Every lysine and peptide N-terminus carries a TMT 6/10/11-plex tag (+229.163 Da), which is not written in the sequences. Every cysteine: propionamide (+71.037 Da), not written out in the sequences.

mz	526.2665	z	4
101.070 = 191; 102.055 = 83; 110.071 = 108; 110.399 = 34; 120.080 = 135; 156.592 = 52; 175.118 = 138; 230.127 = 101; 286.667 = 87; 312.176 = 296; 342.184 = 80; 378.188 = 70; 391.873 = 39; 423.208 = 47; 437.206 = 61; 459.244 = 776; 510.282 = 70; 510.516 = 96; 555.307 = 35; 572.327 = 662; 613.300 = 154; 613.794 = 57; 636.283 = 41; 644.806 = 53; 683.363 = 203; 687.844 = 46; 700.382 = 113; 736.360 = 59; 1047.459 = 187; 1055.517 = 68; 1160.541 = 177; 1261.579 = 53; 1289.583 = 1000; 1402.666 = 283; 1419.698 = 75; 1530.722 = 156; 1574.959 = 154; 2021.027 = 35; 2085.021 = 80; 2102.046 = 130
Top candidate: MM(ox)LDHCLELQLFHR
Match probability: 0.70
Other candidates: M(ox)MLDHCLELQLFHR 0.25
Protein match: Spectrin alpha chain, non-erythrocytic 1 (Sptan1, P16546)
Protein positions: 1439-1452
Observed mass: 2101.037 Da
Annotated peaks (best match):
101.070 = 191 immonium Q; 102.055 = 83 immonium E; 110.071 = 108 immonium H; 110.399 = 34 unassigned; 120.080 = 135 immonium F; 156.592 = 52 y2++; 175.118 = 138 y1; 230.127 = 101 y3++; 286.667 = 87 y4++; 312.176 = 296 y2; 342.184 = 80 y5-NH3++; 378.188 = 70 unassigned; 391.873 = 39 unassigned; 423.208 = 47 unassigned; 437.206 = 61 b5++; 459.244 = 776 y3; 510.282 = 70 unassigned; 510.516 = 96 unassigned; 555.307 = 35 unassigned; 572.327 = 662 y4; 613.300 = 154 unassigned; 613.794 = 57 unassigned; 636.283 = 41 b8-H2O++; 644.806 = 53 unassigned; 683.363 = 203 y5-NH3; 687.844 = 46 unassigned; 700.382 = 113 y5; 736.360 = 59 b4; 1047.459 = 187 b6; 1055.517 = 68 unassigned; 1160.541 = 177 b7; 1261.579 = 53 a8; 1289.583 = 1000 b8; 1402.666 = 283 b9; 1419.698 = 75 unassigned; 1530.722 = 156 b10; 1574.959 = 154 unassigned; 2021.027 = 35 unassigned; 2085.021 = 80 unassigned; 2102.046 = 130 precursor

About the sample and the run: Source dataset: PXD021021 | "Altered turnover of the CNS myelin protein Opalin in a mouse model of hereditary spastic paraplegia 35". Sample source (organism): Mus musculus. For digestion, trypsin was used. MS instrument: LTQ Orbitrap Velos. Processing: isotope clusters collapsed and converted to charge 1; other peaks left as measured.